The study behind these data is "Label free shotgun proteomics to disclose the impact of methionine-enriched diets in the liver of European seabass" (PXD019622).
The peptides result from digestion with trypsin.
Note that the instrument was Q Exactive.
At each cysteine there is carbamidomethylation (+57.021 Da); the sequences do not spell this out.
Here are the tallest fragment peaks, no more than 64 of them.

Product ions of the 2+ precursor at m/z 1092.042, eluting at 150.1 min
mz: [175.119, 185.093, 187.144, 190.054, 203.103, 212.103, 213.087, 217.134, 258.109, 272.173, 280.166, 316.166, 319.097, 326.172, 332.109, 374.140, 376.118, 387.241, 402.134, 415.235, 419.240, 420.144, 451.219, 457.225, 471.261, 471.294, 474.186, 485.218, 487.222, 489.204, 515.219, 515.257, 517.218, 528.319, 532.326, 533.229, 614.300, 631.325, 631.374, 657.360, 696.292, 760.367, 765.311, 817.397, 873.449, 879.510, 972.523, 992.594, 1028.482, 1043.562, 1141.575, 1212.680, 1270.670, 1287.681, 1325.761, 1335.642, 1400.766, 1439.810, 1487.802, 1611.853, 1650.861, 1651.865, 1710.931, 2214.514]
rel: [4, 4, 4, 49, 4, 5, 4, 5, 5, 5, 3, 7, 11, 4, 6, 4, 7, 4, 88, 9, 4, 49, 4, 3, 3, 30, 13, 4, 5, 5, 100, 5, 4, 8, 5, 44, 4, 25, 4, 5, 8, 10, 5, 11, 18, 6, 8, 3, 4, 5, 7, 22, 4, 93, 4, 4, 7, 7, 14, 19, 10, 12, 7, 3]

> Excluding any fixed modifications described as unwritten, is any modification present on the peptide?
Yes; acetylation on the N-terminus and oxidation on M1.

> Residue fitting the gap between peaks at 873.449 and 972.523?
The difference is 99.074, which corresponds to valine (V), residue mass 99.068.

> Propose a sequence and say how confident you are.
(ac)-M(ox)ETLYSIPFAVLECPNIK - firm

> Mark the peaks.
mz,ion
515.219,b4-H2O
1287.681,y11
402.134,b3-H2O
190.054,b1
420.144,b3
533.229,b4
471.294,y4
631.325,y5
873.449,y7
1487.802,y13
1651.865,y14 13C
319.097,b2
760.367,y6
1650.861,y14
415.235,internal-PFAV
696.292,b5
972.523,y8
528.319,internal-PFAVL
316.166,internal-PFA
1400.766,y12
765.311,b6-H2O
1043.562,y9
657.360,internal-PFAVLE
212.103,internal-PN
614.300,y5-NH3
485.218,internal-CPNI